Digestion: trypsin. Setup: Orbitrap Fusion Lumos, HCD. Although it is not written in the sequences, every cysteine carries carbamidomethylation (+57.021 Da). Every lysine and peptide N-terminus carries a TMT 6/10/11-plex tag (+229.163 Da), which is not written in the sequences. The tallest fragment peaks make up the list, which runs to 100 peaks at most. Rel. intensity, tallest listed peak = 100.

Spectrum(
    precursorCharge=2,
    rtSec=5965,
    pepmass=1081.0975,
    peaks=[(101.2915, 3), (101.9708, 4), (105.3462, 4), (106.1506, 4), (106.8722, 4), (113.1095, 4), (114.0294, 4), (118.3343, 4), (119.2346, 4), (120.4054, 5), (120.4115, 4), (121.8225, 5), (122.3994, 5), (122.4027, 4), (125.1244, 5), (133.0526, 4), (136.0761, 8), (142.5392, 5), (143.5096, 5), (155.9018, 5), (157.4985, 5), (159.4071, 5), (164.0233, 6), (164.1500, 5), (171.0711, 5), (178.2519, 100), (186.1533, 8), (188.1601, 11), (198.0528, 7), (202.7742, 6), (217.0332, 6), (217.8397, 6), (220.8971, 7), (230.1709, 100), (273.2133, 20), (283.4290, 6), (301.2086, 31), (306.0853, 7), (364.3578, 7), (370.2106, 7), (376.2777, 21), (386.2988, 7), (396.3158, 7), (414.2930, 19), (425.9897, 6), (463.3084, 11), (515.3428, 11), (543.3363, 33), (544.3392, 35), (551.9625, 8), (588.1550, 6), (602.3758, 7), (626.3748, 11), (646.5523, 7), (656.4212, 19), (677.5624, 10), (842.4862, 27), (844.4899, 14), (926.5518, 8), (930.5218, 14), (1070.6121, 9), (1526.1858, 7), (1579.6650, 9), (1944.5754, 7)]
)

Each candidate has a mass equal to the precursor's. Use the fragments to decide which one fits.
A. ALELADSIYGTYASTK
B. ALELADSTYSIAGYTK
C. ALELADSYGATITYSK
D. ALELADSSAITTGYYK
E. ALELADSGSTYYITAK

Candidate C. Matching b and y ions: 6 for A, 6 for B, 8 for C, 6 for D and 6 for E.

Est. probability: 0.99
Peaks accounted for: 230.1709 intact tag, 543.3363 b(3), 301.2086 b(1), 842.4862 b(6), 376.2777 y(1), 273.2133 a(1), 414.2930 b(2), 656.4212 b(4), 626.3748 y(3), 463.3084 y(2), 515.3428 a(3), 136.0761 immonium Y, 386.2988 a(2)